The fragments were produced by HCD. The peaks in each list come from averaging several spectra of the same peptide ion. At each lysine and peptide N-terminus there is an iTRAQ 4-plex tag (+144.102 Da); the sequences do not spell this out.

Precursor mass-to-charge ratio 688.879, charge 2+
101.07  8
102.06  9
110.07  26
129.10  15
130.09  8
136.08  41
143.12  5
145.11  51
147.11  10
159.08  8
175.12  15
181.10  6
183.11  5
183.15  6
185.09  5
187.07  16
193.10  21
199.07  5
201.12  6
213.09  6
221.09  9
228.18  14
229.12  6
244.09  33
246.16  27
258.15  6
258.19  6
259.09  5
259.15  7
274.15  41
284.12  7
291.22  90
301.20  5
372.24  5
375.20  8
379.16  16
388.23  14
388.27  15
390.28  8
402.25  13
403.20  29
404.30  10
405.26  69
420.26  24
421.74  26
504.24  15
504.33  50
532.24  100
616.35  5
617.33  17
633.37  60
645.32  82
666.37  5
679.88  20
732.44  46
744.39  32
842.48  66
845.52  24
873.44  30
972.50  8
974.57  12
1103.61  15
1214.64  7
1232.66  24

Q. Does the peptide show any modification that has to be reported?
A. The answer is no.

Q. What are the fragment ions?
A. immonium E = 102.06, tag ion = 145.11, internal VE-CO = 201.12, internal VE = 229.12, a1 = 246.16, internal EE = 259.09, b1 = 274.15, y1 = 291.22, a2 = 375.20, y2-NH3 = 388.23, b2 = 403.20, y2 = 405.26, a3 = 504.24, y3 = 504.33, b3 = 532.24, a4 = 617.33, y4 = 633.37, b4 = 645.32, parent-H2O^2 = 679.88, y5 = 732.44, b5 = 744.39, y6 = 845.52, b6 = 873.44, b7 = 972.50, y7 = 974.57, y8 = 1103.61

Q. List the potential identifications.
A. {"EEELVEVNK": "99%"}

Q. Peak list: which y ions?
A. y1, y2, y3, y4, y5, y6, y7 and y8.

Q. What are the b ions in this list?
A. b1, b2, b3, b4, b5, b6 and b7.

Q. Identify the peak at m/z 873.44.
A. The signal at m/z 873.44 corresponds to b6, namely the first 6 residues (EEELVE), charge 1+.